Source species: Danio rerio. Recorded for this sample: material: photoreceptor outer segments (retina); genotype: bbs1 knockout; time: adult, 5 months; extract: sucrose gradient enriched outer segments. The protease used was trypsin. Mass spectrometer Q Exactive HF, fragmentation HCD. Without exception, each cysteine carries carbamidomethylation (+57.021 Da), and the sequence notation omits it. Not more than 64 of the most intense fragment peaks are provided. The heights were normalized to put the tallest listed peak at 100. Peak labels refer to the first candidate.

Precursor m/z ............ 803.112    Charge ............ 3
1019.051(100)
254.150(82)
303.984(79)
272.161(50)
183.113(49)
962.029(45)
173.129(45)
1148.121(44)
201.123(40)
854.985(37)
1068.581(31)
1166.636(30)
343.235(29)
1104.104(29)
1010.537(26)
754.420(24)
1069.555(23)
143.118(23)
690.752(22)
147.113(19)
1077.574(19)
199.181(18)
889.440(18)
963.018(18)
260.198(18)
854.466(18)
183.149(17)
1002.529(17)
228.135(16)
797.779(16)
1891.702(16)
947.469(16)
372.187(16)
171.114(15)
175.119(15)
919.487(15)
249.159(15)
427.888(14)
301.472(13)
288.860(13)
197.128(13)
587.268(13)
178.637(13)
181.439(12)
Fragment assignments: y18++ 1019.051; b3-H2O+ 254.150; b3+ 272.161; b2-H2O+ 183.113; y17++ 962.029; a2+ 173.129; b2+ 201.123; y19++ 1068.581; y10+ 1166.636; y20++ 1104.104; y18-NH3++ 1010.537; y13++ 754.420; internal AV-CO 143.118; y1+ 147.113; y2+ 260.198; internal VQ 228.135; internal SAVN 372.187; internal AV 171.114
Top candidate: ISAVNSQSIVELSHNDIVQLIK (prob. 0.90)
Mods: none
Monoisotopic mass: 2406.3118 Da
Explained intensity: 55%
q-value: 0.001
Organism: Danio rerio
Residues the ladder does not order: I1-S2, S6-I9, V10-L12, S13-L20